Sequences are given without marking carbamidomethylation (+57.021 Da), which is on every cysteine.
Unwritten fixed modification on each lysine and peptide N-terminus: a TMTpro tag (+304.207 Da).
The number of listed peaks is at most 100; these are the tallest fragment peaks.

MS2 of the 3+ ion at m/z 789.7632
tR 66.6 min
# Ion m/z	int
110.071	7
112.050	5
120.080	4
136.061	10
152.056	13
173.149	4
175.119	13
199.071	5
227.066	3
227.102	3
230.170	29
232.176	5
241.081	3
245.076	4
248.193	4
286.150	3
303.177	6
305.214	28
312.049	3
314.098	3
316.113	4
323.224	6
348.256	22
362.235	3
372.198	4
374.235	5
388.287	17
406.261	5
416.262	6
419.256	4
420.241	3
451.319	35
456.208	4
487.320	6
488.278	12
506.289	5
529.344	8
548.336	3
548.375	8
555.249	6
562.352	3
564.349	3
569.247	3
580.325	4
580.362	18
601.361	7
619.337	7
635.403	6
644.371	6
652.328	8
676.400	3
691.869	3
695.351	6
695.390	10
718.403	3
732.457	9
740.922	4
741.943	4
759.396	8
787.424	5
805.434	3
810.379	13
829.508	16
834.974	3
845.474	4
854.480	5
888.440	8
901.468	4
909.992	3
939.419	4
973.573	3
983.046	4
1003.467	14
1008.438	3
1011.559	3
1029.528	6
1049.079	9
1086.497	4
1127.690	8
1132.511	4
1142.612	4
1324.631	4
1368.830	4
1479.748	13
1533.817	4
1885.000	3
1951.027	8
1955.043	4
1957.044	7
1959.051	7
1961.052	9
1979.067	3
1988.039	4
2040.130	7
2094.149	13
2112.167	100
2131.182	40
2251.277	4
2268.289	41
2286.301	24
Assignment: GGS[+79.9663]LGENQIKDEK, 0.99
Theoretical neutral mass: 2366.2664 Da | Intensity explained: 21% | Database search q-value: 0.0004 | Source protein: Caldesmon 1 (Cald1, E9QA16) | Protein's organism: Mus musculus
Fragment ions: 451.319 (y1) | 305.214 (intact tag) | 580.362 (y2) | 488.278 (b3-H3PO4) | 695.390 (y3) | 1127.690 (y4) | 601.361 (b4-H3PO4) | 1029.528 (b8-H3PO4) | 787.424 (b6-H3PO4) | 741.943 (y7 2+) | 901.468 (b7-H3PO4) | 1988.039 (y12-H2O) | 419.256 (b2) | 845.474 (b11-H3PO4 2+) | 1368.830 (y6) | 1142.612 (b9-H3PO4) | 564.349 (y4 2+) | 362.235 (b1) | 562.352 (y2-H2O) | 676.400 (y6-NH3 2+) | 909.992 (b12-H3PO4 2+) | 834.974 (y9 2+)

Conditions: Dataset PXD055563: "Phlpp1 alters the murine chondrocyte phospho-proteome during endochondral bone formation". Sample: Mus musculus. Sample conditions: material: chondrocytes; extract: phosphopeptide enriched (Fe-NTA); fraction: 07. Digestion was done with trypsin. Instrument = Orbitrap Fusion Lumos.